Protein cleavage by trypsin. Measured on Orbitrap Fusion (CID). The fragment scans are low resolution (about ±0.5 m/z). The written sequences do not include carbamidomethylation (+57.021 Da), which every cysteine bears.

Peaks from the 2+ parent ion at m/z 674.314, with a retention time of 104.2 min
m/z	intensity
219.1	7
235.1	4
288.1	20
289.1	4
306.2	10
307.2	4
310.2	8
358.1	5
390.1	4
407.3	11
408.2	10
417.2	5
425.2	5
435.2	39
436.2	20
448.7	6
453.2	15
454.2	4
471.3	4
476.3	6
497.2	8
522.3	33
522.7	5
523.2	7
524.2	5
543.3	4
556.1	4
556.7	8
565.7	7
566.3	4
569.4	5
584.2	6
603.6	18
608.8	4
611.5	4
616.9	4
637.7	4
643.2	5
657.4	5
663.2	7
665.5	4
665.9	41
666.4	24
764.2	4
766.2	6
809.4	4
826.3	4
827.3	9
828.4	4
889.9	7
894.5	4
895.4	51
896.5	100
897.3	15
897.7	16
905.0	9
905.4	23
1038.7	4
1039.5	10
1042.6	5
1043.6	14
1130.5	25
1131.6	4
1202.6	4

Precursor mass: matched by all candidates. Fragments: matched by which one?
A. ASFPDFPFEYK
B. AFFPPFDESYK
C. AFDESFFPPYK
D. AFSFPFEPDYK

D - AFSFPFEPDYK.

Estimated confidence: 99%
Assignments:
  310.2 y2
  522.3 y4
  895.4 y7
  1042.6 y8
  219.1 b2
  306.2 b3
  453.2 b4
  826.3 b7
  407.3 y3-18
  288.1 b3-18
  435.2 b4-18
  905.4 b8-18
  665.5 precursor-18^2+
  454.2 b4 13C